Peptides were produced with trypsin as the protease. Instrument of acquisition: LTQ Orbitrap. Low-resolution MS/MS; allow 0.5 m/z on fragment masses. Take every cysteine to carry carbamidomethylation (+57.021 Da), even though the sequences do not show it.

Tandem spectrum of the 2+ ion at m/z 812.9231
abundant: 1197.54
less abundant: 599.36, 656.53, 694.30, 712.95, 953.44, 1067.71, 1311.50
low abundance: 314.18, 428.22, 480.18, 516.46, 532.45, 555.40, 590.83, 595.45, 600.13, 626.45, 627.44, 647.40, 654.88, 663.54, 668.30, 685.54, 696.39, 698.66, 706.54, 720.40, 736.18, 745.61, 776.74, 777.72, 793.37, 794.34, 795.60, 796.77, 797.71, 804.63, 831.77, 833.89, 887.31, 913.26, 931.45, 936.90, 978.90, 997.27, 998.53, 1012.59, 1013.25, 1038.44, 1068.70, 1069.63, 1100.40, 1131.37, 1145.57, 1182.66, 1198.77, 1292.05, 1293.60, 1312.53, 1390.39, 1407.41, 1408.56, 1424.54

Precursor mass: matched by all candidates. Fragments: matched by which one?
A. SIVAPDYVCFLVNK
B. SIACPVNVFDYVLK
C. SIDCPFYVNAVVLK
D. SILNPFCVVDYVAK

SILNPFCVVDYVAK, labeled D.

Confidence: almost certain
Labelled peaks: {"b3": 314.18, "b4": 428.22, "y4": 480.18, "y10++": 599.36, "y11++": 656.53, "y6": 694.30, "y12++": 712.95, "y7": 793.37, "b8": 931.45, "y8": 953.44, "y9": 1100.40, "b10": 1145.57, "y10": 1197.54, "y11-H2O": 1293.60, "y11": 1311.50, "y11 13C": 1312.53}